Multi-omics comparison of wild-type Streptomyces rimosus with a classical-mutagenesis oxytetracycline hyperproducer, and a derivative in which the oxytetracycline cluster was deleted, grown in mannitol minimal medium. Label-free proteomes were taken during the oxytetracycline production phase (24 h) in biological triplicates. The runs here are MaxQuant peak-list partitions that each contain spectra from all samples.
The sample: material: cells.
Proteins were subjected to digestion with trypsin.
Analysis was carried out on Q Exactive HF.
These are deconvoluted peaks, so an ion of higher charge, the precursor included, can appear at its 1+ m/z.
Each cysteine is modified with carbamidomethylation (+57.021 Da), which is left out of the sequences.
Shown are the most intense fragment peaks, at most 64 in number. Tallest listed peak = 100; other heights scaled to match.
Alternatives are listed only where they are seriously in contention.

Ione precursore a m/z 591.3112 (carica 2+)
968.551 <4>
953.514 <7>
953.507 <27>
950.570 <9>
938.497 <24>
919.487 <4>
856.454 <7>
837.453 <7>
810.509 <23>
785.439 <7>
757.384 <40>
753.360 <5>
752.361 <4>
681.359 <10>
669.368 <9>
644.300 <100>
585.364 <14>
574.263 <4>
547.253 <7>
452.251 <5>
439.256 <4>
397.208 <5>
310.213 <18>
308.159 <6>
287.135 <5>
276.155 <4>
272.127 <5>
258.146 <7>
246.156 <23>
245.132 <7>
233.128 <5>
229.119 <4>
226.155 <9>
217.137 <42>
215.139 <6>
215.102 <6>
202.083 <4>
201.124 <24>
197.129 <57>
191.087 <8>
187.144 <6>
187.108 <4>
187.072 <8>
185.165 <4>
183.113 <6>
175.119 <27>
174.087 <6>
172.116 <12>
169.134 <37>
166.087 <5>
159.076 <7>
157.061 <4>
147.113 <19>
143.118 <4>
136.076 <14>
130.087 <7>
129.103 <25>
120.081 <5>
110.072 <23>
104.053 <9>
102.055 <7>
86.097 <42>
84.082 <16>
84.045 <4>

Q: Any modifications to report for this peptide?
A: Nope.

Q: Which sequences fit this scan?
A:
1. EVPVLPGEDAR, probability 0.99

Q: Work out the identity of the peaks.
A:
immonium E-H2O 84.045
immonium L/I 86.097
a1 102.055
y1 175.119
a2 201.124
b2 229.119
y2 246.156
b3-H2O 308.159
int. PVL 310.213
int. LPGE 397.208
y5 547.253
y6 644.300
y7 757.384
y8 856.454
y9 953.507